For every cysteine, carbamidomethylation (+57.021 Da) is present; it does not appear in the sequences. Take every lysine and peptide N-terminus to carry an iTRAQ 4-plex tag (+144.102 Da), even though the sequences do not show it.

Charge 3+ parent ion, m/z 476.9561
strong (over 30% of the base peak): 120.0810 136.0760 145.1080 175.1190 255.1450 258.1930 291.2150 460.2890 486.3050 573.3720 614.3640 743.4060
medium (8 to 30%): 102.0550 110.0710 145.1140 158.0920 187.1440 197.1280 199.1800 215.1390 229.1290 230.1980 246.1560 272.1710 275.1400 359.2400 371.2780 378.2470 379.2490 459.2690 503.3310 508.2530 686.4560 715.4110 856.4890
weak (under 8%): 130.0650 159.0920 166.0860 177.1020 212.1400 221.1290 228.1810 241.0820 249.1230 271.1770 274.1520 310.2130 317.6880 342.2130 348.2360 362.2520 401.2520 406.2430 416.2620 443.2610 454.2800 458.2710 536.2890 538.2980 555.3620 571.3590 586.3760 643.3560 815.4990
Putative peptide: LIDQELITIAR
Confidence in the match: confident
Modified residues: only the fixed ones; Elemental formula: C61[13C]3H113N16[15N]O19; Error: -0.3 ppm; Explained intensity: 63%; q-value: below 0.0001; From protein: EF-hand domain-containing family member C2 (Efhc2, Q9D485); Organism: Mus musculus; Measured neutral mass: 1427.846 Da
Fragment matches: 175.1190 y1+, 246.1560 y2+, 359.2400 y3+, 460.2890 y4+, 573.3720 y5+, 686.4560 y6+, 815.4990 y7+, 258.1930 b1+, 371.2780 b2+, 486.3050 b3+, 614.3640 b4+, 743.4060 b5+, 856.4890 b6+, 158.0920 y1-NH3+, 229.1290 y2-NH3+, 342.2130 y3-NH3+, 443.2610 y4-NH3+, 555.3620 y5-H2O+, 230.1980 a1+, 715.4110 a5+, 187.1440 internal-IT-CO, 197.1280 internal-IT-H2O, 215.1390 internal-IT, 102.0550 Imm-E, 145.1080 cleaved tag

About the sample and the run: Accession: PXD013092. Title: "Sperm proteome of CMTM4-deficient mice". Sample organism: Mus musculus. Cleavage enzyme: trypsin. Instrument of acquisition: Q Exactive.